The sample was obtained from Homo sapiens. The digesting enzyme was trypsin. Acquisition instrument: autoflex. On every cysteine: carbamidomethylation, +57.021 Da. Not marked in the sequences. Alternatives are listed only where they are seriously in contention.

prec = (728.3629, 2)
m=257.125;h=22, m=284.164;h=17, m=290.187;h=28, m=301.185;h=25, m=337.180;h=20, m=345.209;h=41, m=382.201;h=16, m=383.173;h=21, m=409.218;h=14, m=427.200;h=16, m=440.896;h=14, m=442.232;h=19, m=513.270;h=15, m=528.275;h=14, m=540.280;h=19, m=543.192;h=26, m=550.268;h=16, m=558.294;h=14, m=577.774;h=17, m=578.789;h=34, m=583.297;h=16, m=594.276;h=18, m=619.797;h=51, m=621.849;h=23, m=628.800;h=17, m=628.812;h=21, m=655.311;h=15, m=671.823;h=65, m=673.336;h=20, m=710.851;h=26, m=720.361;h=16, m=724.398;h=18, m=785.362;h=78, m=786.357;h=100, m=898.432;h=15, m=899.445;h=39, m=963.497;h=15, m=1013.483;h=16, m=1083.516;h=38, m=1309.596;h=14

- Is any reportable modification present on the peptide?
  No, nothing to report.

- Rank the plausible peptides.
  LSTAANIGHMDTPK (firm)

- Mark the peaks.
  284.164 b3-H2O+
345.209 y3+
442.232 y4-H2O+
540.280 b6-H2O+
558.294 b6+
577.774 y11++
619.797 y12-NH3++
655.311 b13++
671.823 y13++
785.362 y7+
898.432 y8+
1083.516 y10+
1309.596 b13+